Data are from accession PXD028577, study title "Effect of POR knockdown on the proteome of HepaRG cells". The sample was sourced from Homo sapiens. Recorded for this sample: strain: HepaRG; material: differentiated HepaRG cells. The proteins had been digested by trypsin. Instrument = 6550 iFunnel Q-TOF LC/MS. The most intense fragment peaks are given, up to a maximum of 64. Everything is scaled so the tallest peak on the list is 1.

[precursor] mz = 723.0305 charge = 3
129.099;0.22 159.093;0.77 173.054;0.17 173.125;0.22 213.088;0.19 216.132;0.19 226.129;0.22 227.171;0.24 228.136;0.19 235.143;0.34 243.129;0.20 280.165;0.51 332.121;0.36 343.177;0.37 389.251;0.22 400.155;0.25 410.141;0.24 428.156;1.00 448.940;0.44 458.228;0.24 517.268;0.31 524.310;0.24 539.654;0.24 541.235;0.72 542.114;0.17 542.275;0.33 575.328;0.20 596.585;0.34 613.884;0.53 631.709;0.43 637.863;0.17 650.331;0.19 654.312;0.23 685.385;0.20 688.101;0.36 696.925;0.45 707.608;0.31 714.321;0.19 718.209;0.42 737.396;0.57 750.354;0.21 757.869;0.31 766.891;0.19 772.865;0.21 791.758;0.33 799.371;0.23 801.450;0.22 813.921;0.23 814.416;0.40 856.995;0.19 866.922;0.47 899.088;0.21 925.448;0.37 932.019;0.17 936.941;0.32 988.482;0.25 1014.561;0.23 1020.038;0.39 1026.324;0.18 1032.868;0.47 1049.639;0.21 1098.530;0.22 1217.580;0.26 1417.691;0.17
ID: SN(-nh3)GWILPTVYQGMYNAITR
Conf.: very low, 35%
Neutral mass: 2166.070 Da
What each peak is:
- 428.156: b4+
- 159.093: W immonium
- 541.235: b5+
- 737.396: y6+
- 814.416: y14++ iso1
- 925.448: y8+
- 410.141: b4-H2O+
- 654.312: b6+
- 813.921: y14++
- 389.251: y3+